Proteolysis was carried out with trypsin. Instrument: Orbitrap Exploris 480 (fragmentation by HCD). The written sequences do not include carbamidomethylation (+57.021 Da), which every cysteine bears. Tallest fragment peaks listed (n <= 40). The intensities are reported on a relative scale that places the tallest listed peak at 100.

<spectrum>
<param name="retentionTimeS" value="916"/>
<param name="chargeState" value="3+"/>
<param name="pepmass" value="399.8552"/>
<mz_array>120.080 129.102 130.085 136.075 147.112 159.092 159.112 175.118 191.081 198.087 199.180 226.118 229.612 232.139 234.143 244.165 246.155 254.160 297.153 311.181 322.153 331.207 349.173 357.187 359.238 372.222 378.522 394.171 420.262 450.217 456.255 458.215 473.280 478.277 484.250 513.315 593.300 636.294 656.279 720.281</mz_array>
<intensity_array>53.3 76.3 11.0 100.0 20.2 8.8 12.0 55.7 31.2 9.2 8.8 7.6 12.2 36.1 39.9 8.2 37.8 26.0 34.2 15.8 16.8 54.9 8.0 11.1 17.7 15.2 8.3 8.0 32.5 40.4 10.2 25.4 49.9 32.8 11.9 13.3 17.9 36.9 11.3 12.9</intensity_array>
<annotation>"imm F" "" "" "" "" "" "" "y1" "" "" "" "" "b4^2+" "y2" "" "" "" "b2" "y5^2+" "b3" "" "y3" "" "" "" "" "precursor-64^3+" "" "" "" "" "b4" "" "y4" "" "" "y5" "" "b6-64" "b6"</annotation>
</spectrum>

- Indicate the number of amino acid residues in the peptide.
  10 amino acid residues.

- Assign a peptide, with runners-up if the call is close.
  RPGM[+15.9949]M[+15.9949]DFVGR, confident

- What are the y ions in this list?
  y1, y2, y3, y4 and y5.

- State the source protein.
  Delta(3),Delta(2)-enoyl-CoA isomerase (ech-4, Q09603), residues 67 to 76.